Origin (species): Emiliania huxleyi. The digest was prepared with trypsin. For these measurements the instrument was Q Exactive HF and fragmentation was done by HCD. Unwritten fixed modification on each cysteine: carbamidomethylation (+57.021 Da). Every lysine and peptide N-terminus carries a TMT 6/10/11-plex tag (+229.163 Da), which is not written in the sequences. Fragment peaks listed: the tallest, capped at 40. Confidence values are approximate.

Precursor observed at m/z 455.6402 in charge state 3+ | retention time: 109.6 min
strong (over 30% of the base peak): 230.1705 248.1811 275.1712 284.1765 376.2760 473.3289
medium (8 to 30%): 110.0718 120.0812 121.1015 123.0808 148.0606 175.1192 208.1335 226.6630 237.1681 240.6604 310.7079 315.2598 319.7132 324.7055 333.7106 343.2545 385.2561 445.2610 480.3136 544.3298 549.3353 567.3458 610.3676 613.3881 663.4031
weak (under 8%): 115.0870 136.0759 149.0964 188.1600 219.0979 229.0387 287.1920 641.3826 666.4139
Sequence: IHSVLLPK
Match confidence: 0.98
Mods: only the fixed ones
Elemental formula: C59[13C]8H115N13[15N]2O14
Monoisotopic mass: 1363.8957 Da
Mass error: +2.2 ppm
Specificity: one end was not made by the enzyme
Stretches of unproven order: none
Fragment assignments: 110.0718 imm(H), 230.1705 tag ion, 237.1681 y2++, 240.6604 b2++, 275.1712 b3-H2O++, 284.1765 b3++, 315.2598 a1+, 324.7055 b4-H2O++, 333.7106 b4++, 343.2545 b1+, 376.2760 y1+, 473.3289 y2+, 480.3136 b2+, 549.3353 b3-H2O+, 567.3458 b3+, 666.4139 b4+